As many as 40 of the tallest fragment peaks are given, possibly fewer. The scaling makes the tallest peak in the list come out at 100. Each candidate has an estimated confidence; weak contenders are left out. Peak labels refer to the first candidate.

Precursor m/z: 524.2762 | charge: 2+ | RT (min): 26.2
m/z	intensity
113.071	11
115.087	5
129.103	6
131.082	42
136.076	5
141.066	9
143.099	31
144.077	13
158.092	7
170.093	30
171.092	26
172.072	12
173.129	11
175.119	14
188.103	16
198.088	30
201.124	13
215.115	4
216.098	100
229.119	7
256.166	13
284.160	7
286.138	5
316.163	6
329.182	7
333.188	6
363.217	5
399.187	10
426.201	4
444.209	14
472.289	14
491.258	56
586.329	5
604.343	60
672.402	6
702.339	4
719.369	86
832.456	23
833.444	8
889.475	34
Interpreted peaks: y1 +R at 175.119, y3 +TG at 333.188, y5 +GT at 491.258, y6 +L at 604.343, y7 +D at 719.369, y8 +I at 832.456, y9 +G at 889.475, b2 +[Carbamidomethyl]-TG at 216.098, b3 +I at 329.182, b4 +D at 444.209, y1-NH3 at 158.092, y2-NH3 at 215.115, y3-NH3 at 316.163, y6-H2O at 586.329, y7-NH3 at 702.339, b2-H2O at 198.088, b4-H2O at 426.201, a1 at 131.082, a2 at 188.103, int(ID-CO) at 201.124, int(ID) at 229.119, int(GID) at 286.138
Candidate peptides:
1) [Carbamidomethyl]-TGIDLGTTGR (0.90)
Chemical formula: C42H74N14O17 | Backbone bonds with an ion: 7 of 9 | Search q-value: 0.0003 | Organism: Homo sapiens

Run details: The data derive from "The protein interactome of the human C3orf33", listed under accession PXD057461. The sample was prepared from Homo sapiens. The digesting enzyme was trypsin. Instrument: Q Exactive.